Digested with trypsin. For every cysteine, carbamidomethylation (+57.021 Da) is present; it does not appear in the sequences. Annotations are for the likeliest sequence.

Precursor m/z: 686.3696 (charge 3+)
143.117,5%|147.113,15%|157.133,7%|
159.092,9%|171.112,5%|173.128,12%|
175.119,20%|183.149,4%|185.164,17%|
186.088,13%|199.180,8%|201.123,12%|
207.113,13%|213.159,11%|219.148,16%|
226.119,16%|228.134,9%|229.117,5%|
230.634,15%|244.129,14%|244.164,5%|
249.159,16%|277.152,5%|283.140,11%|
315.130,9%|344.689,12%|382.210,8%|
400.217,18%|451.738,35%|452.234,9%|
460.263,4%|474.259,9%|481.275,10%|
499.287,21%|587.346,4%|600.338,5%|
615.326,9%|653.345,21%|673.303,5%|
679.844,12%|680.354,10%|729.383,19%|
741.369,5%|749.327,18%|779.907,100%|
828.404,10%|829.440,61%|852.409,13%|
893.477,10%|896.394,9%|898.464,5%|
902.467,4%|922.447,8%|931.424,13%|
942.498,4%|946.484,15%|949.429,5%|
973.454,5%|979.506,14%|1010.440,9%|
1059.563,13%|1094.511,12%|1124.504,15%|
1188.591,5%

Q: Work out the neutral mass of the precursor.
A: Subtract 1.00728 from the m/z and multiply the result by 3: 2056.087 Da.

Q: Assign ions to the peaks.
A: y1 = 175.119, y3 = 460.263, y3^2+ = 230.634, y5^2+ = 344.689, y7 = 902.467, y7^2+ = 451.738, y10^2+ = 615.326, y11^2+ = 679.844, y12^2+ = 729.383, y13^2+ = 779.907, y14^2+ = 829.440, y15^2+ = 893.477, y17^2+ = 979.506, y17^3+ = 653.345, b4 = 400.217, b5 = 499.287, b6 = 600.338, y16-17^2+ = 942.498, b4-18 = 382.210, b5-18 = 481.275, a3 = 244.129, p-18^3+ = 680.354, int VT-28 = 173.128, int VL-28 = 185.164, int VT = 201.123, int VL = 213.159, int VE = 229.117

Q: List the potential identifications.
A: VGDKVTVEVLDVDLDRER (0.99)